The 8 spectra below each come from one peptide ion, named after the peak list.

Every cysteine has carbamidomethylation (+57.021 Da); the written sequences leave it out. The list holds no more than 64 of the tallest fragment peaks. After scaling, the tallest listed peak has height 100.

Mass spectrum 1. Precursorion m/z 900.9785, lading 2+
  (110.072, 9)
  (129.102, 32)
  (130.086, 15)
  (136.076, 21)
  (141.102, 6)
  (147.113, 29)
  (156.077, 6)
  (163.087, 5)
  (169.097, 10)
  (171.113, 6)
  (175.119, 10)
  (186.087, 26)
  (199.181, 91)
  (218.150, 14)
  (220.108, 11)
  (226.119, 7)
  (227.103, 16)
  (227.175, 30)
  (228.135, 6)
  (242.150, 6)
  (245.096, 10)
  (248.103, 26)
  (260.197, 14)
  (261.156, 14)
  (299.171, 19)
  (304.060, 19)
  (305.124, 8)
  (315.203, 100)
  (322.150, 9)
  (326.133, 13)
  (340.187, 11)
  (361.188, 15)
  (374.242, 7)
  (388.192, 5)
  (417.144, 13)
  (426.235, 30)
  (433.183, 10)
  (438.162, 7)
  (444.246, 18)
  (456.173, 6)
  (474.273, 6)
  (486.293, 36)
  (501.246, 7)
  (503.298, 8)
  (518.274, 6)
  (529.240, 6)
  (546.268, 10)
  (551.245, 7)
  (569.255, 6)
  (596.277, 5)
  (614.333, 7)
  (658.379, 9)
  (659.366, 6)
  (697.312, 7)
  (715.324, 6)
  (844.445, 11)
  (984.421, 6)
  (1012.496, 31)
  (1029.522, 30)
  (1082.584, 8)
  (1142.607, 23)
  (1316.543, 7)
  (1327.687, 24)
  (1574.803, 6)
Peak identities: 147.113 y1 +K, 218.150 y2 +A, 315.203 y3 +P, 444.246 y4 +E, 658.379 y6 +TI, 844.445 y8 +GE, 1029.522 y10 +QG, 1142.607 y11 +I, 1327.687 y13 +GQ, 227.175 b2 +LI, 474.273 b4 +GW[Trp->Kynurenin], 129.102 y1-H2O, 130.086 y1-NH3, 426.235 y4-H2O, 1012.496 y10-NH3, 199.181 a2, 141.102 int. PA-CO, 169.097 int. PA, 171.113 int. IG, 186.087 int. GQ, 220.108 int. GW[Trp->Kynurenin]-CO, 227.103 int. EP, 242.150 int. QI, 248.103 int. GW[Trp->Kynurenin], 299.171 int. GQI, 305.124 int. GW[Trp->Kynurenin]G, 340.187 int. IEP, 361.188 int. IGW[Trp->Kynurenin], 433.183 int. GW[Trp->Kynurenin]GQ
Assignment: LIGW[Trp->Kynurenin]GQIQGGETIEPAK
Probability: 90%
Molecular formula: C80H129N21O26; Bonds covered: 10 of 16

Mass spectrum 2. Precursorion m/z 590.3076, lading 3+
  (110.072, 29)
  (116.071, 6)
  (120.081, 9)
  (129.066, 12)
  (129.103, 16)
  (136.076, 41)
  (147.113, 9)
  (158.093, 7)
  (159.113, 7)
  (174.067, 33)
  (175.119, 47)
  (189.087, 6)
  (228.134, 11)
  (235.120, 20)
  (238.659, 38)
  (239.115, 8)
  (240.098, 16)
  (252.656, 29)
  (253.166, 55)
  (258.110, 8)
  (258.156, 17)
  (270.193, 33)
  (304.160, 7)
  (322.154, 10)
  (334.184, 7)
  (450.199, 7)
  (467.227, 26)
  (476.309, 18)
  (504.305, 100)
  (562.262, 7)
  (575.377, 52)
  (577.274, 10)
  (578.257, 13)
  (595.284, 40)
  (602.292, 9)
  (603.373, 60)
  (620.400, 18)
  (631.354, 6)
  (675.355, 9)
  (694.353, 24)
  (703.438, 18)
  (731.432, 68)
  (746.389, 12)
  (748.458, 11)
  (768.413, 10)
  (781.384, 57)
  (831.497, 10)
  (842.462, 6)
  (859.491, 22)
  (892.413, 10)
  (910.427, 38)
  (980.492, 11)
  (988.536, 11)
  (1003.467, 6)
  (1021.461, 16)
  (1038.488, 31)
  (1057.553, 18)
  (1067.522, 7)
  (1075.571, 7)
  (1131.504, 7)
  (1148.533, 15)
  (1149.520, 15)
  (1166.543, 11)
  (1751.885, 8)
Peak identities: 175.119 y1 +R, 304.160 y2 +E, 467.227 y3 +Y, 595.284 y4 +Q, 694.353 y5 +V, 781.384 y6 +S, 910.427 y7 +E, 1038.488 y8 +Q, 1166.543 y9 +Q, 270.193 b2 +IR, 504.305 b4 +PH, 252.656 b4++, 603.373 b5 +V, 731.432 b6 +Q, 859.491 b7 +Q, 988.536 b8 +E, 1075.571 b9 +S, 158.093 y1-NH3, 450.199 y3-NH3, 577.274 y4-H2O, 578.257 y4-NH3, 892.413 y7-H2O, 1021.461 y8-NH3, 1148.533 y9-H2O, 1149.520 y9-NH3, 253.166 b2-NH3, 842.462 b7-NH3, 1057.553 b9-H2O, 476.309 a4, 575.377 a5, 703.438 a6, 831.497 a7, 228.134 int. VQ, 235.120 int. PH, 240.098 int. QE-H2O, 258.110 int. QE, 110.072 imm(H), 136.076 imm(Y)
Assignment: IRPHVQQESVQYER
Probability: 99%
Molecular formula: C76H121N25O24; Bonds covered: 11 of 13; Specificity: one end was not made by the enzyme

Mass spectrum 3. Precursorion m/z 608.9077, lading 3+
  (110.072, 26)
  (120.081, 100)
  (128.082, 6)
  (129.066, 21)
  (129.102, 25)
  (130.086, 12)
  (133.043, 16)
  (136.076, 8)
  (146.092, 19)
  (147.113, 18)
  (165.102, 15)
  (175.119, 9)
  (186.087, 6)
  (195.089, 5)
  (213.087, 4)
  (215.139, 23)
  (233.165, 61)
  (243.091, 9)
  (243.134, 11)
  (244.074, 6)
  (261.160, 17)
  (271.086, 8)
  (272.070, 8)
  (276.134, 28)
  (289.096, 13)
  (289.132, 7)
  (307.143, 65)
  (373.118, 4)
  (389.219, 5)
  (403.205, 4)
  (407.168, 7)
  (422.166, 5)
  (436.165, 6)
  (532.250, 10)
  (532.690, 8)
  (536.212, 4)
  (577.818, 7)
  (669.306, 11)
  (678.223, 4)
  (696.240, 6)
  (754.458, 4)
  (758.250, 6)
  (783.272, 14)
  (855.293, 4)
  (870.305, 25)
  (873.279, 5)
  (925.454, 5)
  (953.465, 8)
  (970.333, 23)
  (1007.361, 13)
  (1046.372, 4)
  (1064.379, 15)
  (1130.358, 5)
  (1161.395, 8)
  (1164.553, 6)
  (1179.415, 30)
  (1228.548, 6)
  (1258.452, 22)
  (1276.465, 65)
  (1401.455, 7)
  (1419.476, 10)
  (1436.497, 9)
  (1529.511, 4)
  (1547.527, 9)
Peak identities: 147.113 y1 +K, 307.143 y2 +C, 422.166 y3 +D, 536.212 y4 +N, 696.240 y5 +C, 783.272 y6 +S, 870.305 y7 +S, 1007.361 y8 +H, 1064.379 y9 +G, 532.690 y9++, 1179.415 y10 +N[Deamidated], 1276.465 y11 +P, 1436.497 y12 +C, 261.160 b2 +IF, 389.219 b3 +Q, 129.102 y1-H2O, 130.086 y1-NH3, 289.132 y2-H2O, 678.223 y5-H2O, 1046.372 y9-H2O, 1161.395 y10-H2O, 1258.452 y11-H2O, 1419.476 y12-NH3, 1547.527 y13-NH3, 233.165 a2, 195.089 int. GH, 213.087 int. PN[Deamidated], 276.134 int. FQ, 289.096 int. QC, 373.118 int. CPN[Deamidated], 407.168 int. PN[Deamidated]GH, 436.165 int. FQC, 110.072 imm(H), 120.081 imm(F), 133.043 imm(C(cam))
Assignment: IFQCPN[Deamidated]GHSSCNDCK
Probability: 99%
Molecular formula: C72H109N23O27S3; Bonds covered: 13 of 14

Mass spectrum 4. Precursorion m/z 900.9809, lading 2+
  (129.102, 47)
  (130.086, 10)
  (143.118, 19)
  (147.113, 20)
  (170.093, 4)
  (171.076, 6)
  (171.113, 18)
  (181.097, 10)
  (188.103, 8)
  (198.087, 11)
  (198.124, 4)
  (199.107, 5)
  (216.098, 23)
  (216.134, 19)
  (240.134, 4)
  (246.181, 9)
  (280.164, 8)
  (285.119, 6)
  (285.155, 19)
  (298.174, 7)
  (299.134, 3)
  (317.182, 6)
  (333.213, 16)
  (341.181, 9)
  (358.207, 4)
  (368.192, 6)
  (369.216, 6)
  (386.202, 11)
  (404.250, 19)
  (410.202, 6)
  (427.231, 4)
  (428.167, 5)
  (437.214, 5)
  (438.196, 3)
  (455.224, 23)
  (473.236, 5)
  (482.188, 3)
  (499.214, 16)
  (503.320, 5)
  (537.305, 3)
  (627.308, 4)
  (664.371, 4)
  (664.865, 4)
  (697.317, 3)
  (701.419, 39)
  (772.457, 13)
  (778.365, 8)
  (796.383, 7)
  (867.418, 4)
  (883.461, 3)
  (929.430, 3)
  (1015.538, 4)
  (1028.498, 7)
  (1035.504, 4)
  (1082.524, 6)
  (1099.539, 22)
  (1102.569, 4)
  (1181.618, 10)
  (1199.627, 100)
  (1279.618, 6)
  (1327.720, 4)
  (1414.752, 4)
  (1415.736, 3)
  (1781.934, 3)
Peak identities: 147.113 y1 +K, 246.181 y2 +V, 333.213 y3 +S, 404.250 y4 +A, 503.320 y5 +V, 701.419 y7 +PT, 772.457 y8 +A, 1015.538 y10 +NE, 1102.569 y11 +S, 1199.627 y12 +P, 1327.720 y13 +K, 664.371 y13++, 1414.752 y14 +S, 171.113 b2 +GI, 285.155 b3 +N, 386.202 b4 +T, 473.236 b5 +S, 1028.498 b10, 1099.539 b11 +A, 129.102 y1-H2O, 130.086 y1-NH3, 1181.618 y12-H2O, 368.192 b4-H2O, 455.224 b5-H2O, 1279.618 b13-H2O, 143.118 a2, 358.207 a4, 181.097 int. PT-H2O, 188.103 int. NT-CO, 198.087 int. NT-H2O, 198.124 int. SK-H2O, 199.107 int. PT, 216.098 int. NT, 216.134 int. SK, 280.164 int. PTV-H2O, 298.174 int. PTV, 299.134 int. PSN, 317.182 int. TSK, 369.216 int. APTV, 427.231 int. KPSN, 499.214 int. PSNEA
Assignment: GINTSKPSNEAPTVASVK isolated at M+1
Probability: 99%
Molecular formula: C76H130N22O28; Bonds covered: 14 of 17

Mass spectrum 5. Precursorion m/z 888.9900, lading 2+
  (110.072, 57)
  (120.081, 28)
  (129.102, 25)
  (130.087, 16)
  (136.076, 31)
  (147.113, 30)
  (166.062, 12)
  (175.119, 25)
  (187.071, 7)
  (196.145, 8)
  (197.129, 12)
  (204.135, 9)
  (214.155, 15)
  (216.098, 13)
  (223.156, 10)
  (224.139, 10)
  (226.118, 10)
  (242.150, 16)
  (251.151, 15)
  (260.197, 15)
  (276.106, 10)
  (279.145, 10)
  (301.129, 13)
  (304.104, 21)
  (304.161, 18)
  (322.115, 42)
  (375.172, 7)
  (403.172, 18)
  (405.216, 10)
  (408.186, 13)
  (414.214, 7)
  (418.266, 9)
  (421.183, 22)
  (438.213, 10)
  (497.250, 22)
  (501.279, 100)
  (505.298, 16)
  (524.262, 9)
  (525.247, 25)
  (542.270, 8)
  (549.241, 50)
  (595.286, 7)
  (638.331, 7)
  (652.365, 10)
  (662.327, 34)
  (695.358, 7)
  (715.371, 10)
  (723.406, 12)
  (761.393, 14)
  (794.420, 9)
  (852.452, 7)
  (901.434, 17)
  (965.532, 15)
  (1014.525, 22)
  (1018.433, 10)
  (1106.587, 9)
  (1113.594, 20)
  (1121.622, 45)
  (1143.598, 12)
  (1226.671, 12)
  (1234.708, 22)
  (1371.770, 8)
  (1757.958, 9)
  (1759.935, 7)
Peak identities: 147.113 y1 +K, 260.197 y2 +L, 418.266 y4 +GT, 505.298 y5 +S, 652.365 y6 +F, 723.406 y7 +A, 852.452 y8 +E, 965.532 y9 +I, 1121.622 y11 +GV, 1234.708 y12 +L, 1371.770 y13 +H, 242.150 b2 +QL, 405.216 b3 +Y, 542.270 b4 +H, 129.102 y1-H2O, 130.087 y1-NH3, 224.139 b2-H2O, 524.262 b4-H2O, 525.247 b4-NH3, 638.331 b5-NH3, 695.358 b6-NH3, 794.420 b7-NH3, 1106.587 b10-H2O, 214.155 a2, 414.214 int. LYH, 110.072 imm(H), 120.081 imm(F), 136.076 imm(Y)
Assignment: QLYHLGVIEAFSGTLK isolated at M+1
Probability: 99%
Molecular formula: C83H130N20O23; Bonds covered: 12 of 15

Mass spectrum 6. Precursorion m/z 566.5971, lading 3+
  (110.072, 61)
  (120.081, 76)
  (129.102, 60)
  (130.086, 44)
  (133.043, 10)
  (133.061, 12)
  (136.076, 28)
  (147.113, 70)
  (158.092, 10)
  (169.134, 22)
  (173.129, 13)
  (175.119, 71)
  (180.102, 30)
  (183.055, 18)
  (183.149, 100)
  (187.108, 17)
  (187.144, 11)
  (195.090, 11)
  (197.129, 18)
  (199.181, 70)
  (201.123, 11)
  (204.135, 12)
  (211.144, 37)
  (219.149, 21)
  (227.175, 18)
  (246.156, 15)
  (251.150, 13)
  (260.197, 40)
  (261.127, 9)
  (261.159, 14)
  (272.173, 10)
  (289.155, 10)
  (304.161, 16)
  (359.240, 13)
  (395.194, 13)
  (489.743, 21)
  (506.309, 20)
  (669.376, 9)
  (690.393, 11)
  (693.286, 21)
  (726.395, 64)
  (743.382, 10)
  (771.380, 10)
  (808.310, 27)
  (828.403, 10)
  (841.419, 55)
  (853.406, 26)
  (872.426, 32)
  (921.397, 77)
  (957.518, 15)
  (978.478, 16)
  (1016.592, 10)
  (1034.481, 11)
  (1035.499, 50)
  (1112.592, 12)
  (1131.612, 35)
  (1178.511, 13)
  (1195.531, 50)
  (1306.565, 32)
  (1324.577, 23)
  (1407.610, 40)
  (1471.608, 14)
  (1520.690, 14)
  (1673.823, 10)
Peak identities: 175.119 y1 +R, 246.156 y2 +A, 359.240 y3 +L, 506.309 y4 +F, 669.376 y5 +Y, 726.395 y6 +G, 841.419 y7 +D, 978.478 y8 +H, 489.743 y8++, 1035.499 y9 +G, 1195.531 y10 +C, 1324.577 y11 +E, 1471.608 y12 +M[Oxidation], 227.175 b2 +IL, 158.092 y1-NH3, 1178.511 y10-NH3, 1306.565 y11-H2O, 1407.610 y12-CH4SO, 1520.690 y13-CH4SO, 199.181 a2, 195.090 int. GH, 261.127 int. LM[Oxidation], 261.159 int. FL, 110.072 imm(H), 120.081 imm(F), 133.043 imm(C(cam)), 136.076 imm(Y)
Assignment: ILM[Oxidation]ECGHDGYFLAR
Probability: 99%
Molecular formula: C74H112N20O22S2; Bonds covered: 12 of 13

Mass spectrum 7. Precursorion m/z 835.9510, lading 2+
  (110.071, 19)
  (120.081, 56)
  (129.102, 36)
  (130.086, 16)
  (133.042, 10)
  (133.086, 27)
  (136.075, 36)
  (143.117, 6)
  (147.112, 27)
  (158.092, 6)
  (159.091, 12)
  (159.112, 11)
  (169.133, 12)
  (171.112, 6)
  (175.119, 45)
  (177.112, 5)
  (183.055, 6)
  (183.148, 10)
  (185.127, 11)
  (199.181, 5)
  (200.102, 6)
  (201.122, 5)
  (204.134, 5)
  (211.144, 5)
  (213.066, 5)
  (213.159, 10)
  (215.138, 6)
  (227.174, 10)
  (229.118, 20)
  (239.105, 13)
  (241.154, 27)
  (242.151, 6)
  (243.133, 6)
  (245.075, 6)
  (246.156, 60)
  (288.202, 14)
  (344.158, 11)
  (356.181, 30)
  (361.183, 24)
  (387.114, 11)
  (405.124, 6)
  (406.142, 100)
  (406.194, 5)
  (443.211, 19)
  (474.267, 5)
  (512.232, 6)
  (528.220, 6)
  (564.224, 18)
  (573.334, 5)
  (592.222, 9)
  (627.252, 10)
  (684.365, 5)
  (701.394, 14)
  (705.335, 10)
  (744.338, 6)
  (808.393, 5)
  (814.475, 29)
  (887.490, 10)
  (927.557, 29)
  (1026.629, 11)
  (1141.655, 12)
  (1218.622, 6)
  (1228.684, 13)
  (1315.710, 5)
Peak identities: 175.119 y1 +R, 246.156 y2 +A, 361.183 y3 +D, 474.267 y4 +L, 573.334 y5 +V, 701.394 y6 +Q, 814.475 y7 +L, 927.557 y8 +L, 1026.629 y9 +V, 1141.655 y10 +D, 1228.684 y11 +S, 1315.710 y12 +S, 241.154 b2 +[Formyl]-VI, 356.181 b3 +D, 443.211 b4 +S, 744.338 b7 +SDV, 158.092 y1-NH3, 344.158 y3-NH3, 684.365 y6-NH3, 512.232 b5-H2O, 213.159 a2, 405.124 int. DSSD
Assignment: [Formyl]-VIDSSDVLLQVLDAR
Probability: 85%
Alternative assignments: other (15%)
Molecular formula: C72H123N19O26; Bonds covered: 13 of 14

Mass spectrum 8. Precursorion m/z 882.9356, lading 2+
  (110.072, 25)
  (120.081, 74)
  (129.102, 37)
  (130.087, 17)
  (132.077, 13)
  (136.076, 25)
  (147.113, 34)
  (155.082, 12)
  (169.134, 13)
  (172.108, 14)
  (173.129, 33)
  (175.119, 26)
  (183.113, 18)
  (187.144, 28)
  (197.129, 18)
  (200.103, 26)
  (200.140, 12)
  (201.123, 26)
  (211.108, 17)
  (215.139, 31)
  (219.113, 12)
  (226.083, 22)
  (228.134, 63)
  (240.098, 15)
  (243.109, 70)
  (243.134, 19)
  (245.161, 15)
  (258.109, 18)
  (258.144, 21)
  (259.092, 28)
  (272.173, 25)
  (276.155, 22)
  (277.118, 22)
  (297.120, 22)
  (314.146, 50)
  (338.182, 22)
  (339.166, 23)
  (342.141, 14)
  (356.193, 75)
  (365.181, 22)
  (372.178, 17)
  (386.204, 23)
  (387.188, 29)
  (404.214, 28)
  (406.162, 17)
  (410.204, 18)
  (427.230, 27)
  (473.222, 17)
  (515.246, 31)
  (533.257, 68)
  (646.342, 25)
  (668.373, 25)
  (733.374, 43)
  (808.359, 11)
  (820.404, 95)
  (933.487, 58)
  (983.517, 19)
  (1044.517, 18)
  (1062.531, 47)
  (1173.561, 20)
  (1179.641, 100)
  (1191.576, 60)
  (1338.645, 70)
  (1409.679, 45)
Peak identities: 147.113 y1 +K, 276.155 y2 +E, 404.214 y3 +Q, 533.257 y4 +E, 646.342 y5 +I, 733.374 y6 +S, 820.404 y7 +S, 933.487 y8 +L, 1062.531 y9 +E, 1191.576 y10 +E, 1338.645 y11 +F, 1409.679 y12 +A, 228.134 b2 +IN, 356.193 b3 +Q, 427.230 b4 +A, 129.102 y1-H2O, 130.087 y1-NH3, 258.144 y2-H2O, 386.204 y3-H2O, 387.188 y3-NH3, 515.246 y4-H2O, 1044.517 y9-H2O, 1173.561 y10-H2O, 211.108 b2-NH3, 338.182 b3-H2O, 339.166 b3-NH3, 410.204 b4-NH3, 200.140 a2, 172.108 int. QA-CO, 173.129 int. LS-CO, 183.113 int. LS-H2O, 200.103 int. QA, 201.123 int. LS, 215.139 int. EL-CO, 219.113 int. AF, 240.098 int. EQ-H2O, 243.109 int. NQ, 243.134 int. EL, 258.109 int. EQ, 259.092 int. EE, 277.118 int. FE, 314.146 int. NQA, 372.178 int. EEL, 406.162 int. FEE, 120.081 imm(F)
Assignment: INQAFEELSSIEQEK
Probability: 99%
Molecular formula: C76H121N19O29; Bonds covered: 13 of 14; Specificity: one end was not made by the enzyme

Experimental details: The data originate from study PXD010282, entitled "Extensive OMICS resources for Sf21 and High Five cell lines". The study covers Spodoptera frugiperda and Trichoplusia ni. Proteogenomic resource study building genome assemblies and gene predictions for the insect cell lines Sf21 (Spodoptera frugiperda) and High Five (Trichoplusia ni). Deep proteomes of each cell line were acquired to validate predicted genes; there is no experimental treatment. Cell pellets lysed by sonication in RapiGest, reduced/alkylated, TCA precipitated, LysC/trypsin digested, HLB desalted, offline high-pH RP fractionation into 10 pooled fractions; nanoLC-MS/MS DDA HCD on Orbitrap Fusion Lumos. The protease here was trypsin. The peak lists were processed by MaxQuant, which moves fragments of known charge to their 1+ m/z.